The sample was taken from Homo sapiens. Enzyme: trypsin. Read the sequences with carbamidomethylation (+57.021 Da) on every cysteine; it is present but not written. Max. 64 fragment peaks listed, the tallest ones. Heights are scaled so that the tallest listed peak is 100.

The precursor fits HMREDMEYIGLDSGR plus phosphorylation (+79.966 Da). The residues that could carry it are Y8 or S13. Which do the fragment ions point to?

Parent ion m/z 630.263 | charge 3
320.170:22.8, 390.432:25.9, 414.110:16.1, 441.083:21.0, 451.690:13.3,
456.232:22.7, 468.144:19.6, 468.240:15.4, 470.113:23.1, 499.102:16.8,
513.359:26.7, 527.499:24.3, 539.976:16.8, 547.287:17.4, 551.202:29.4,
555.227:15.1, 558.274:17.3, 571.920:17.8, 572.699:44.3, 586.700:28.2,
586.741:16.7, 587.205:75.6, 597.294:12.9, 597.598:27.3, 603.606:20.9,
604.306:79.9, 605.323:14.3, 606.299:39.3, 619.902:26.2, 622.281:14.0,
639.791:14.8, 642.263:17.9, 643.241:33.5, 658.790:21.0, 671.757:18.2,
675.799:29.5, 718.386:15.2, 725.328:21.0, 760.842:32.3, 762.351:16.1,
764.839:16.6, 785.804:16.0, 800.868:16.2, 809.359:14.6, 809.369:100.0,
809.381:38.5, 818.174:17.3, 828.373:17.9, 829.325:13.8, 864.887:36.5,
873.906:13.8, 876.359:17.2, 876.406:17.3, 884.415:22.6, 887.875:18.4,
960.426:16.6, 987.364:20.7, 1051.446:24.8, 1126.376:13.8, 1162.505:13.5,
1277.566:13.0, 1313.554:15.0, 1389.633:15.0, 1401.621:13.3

The assignment to Y8 agrees with b8^2 at 586.700, y6 at 604.306 and b9^2 at 643.241, while the assignment to S13 does not. Y8 is the site: HMREDMEY[Phospho]IGLDSGR.

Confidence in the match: 0.99
Assignments:
mz,ion
547.287,y5
586.700,b8^2
597.598,precursor-H3PO4^3
604.306,y6
643.241,b9^2
671.757,b10^2
785.804,b12^2
829.325,b13^2
876.359,y14^2
960.426,y8